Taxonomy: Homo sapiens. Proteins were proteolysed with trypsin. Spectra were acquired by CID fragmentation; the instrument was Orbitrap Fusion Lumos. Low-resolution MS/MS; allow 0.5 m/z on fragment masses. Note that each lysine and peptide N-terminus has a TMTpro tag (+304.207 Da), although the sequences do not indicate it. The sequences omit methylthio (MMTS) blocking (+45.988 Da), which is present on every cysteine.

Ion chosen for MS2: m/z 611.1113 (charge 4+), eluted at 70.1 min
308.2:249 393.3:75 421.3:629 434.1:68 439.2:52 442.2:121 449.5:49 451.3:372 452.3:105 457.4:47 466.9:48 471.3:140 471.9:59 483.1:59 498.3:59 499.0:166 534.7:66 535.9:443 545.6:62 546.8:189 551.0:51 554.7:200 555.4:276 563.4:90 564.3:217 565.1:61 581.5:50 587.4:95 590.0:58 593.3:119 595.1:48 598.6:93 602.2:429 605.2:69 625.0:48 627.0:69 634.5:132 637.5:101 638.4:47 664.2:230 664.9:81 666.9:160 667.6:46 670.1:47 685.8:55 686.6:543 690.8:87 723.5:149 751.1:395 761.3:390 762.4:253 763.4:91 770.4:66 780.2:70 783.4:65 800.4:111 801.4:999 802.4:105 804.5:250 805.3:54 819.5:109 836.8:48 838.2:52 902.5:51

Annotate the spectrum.
451.3,y1
452.3,y1 isotope
471.3,b5++
499.0,y3++
535.9,b6++
555.4,y4++
563.4,b2
666.9,b8++
686.6,y6++
723.5,b9++
751.1,y7++
804.5,b4
805.3,b4 isotope
819.5,y8++

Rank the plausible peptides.
EELQHEFDLLKK (firm)

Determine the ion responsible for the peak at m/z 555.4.
Peak at m/z 555.4, assigned y4++: the last 4 residues (LLKK), charge 2+.

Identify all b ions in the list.
b2, b4, b5, b6, b8 and b9.

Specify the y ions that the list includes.
y1, y3, y4, y6, y7 and y8.